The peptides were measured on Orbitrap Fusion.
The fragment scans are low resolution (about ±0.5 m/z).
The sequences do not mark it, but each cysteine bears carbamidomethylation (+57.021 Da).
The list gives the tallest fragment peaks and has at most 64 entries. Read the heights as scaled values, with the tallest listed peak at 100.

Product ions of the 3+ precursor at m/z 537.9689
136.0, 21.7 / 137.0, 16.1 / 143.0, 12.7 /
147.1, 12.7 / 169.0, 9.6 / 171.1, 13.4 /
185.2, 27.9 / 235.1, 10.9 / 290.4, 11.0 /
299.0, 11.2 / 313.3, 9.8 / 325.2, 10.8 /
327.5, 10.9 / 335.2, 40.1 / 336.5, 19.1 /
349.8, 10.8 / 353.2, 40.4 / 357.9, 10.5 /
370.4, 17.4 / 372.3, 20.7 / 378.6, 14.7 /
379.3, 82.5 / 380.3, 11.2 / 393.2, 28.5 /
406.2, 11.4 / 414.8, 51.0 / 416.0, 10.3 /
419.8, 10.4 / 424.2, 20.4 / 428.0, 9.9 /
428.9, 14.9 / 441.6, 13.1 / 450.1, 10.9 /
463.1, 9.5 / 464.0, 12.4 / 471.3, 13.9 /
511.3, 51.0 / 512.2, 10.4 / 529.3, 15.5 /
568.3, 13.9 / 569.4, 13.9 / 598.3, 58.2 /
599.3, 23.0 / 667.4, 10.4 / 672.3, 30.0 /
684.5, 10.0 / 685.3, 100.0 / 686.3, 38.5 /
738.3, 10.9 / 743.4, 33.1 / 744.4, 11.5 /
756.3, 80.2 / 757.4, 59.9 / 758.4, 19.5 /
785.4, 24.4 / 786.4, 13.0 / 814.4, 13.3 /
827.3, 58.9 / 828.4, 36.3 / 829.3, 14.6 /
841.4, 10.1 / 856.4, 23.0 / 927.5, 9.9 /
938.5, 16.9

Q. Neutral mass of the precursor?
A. M = (m/z − 1.00728) × 3 = 1610.885 Da.

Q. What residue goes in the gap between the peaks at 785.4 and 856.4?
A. The spacing of 71.0 matches alanine (A), whose residue mass is 71.0.

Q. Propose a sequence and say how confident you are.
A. R(+10.01)K(+8.01)PASGGLAASSSAPAR(+10.01) (firm, 99%)

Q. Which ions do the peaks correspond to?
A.
  185.2 y1
  335.2 y3-H2O
  353.2 y3
  372.3 a3
  393.2 b8++
  406.2 y4-H2O
  424.2 y4
  428.9 b9++
  471.3 b4
  511.3 y5
  512.2 y5 isotope
  598.3 y6
  599.3 y6 isotope
  672.3 b7
  685.3 y7
  686.3 y7 isotope
  756.3 y8
  785.4 b8
  786.4 b8 isotope
  827.3 y9
  828.4 y9 isotope
  856.4 b9
  927.5 b10

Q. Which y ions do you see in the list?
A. y1, y3, y4, y5, y6, y7, y8 and y9.